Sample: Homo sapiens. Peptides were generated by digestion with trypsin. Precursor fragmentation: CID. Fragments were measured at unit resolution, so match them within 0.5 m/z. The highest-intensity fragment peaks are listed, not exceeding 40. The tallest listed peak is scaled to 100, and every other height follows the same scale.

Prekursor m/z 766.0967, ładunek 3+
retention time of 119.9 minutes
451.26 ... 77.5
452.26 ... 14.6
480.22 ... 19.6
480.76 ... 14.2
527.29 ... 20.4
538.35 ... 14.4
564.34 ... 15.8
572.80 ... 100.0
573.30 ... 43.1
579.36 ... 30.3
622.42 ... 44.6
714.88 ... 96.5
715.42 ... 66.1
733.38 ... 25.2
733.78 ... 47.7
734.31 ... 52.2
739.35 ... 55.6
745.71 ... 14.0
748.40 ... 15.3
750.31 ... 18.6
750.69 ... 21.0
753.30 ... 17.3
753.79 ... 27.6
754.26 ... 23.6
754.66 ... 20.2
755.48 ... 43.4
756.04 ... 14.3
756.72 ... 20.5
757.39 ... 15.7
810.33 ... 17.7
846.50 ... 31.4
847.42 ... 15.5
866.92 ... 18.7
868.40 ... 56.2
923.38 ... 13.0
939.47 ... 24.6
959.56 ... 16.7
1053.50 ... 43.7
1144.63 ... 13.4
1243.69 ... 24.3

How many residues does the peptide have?
15 residues long.

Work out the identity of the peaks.
451.26 y1 +K(+304.21), 579.36 y2 +Q, 739.35 y3 +C(+57.02), 868.40 y4 +E, 939.47 y5 +A, 1053.50 y6 +N, 527.29 y6^2, 733.38 b4, 846.50 b5 +I, 959.56 b6 +L, 1144.63 b8 +NA, 572.80 b8^2, 1243.69 b9 +V, 622.42 b9^2, 714.88 b11^2 +NA, 923.38 b14^2 +EC(+57.02)Q, 452.26 y1 isotope, 847.42 b5 isotope

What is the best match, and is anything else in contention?
(+304.21)-DITVILNAVNAEC(+57.02)QK(+304.21) - 99%

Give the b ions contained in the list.
b4, b5, b6, b8, b9, b11 and b14.